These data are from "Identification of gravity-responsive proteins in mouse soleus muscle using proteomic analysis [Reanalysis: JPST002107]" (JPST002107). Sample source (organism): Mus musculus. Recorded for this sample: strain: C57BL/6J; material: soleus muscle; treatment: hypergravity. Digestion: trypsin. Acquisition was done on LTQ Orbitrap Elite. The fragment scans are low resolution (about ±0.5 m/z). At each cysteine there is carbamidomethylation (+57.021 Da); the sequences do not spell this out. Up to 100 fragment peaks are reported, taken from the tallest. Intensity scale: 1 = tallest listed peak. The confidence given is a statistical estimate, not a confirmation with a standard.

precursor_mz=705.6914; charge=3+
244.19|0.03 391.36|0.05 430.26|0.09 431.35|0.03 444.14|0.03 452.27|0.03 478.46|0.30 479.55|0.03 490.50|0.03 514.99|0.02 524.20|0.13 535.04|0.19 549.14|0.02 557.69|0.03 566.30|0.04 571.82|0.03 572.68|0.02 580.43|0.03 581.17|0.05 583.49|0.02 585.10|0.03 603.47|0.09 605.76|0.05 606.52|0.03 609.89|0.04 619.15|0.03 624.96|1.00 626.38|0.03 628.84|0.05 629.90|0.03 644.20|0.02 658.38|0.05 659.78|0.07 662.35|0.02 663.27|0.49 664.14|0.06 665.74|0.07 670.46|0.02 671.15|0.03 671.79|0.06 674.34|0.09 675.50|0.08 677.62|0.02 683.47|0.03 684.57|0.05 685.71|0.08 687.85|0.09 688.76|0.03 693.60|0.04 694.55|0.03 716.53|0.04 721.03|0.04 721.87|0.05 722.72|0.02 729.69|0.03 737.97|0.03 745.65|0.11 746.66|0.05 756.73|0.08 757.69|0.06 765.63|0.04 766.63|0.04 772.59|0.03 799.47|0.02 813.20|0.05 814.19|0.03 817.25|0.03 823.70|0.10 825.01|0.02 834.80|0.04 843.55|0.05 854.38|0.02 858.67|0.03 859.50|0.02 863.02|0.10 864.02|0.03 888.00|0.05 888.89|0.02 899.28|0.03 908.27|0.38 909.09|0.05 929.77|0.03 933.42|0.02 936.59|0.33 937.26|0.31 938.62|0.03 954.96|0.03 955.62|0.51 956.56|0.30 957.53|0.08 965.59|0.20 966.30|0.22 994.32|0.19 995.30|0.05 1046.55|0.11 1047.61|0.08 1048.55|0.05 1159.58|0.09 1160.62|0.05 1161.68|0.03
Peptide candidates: unidentified
Neutral mass: 2114.052 Da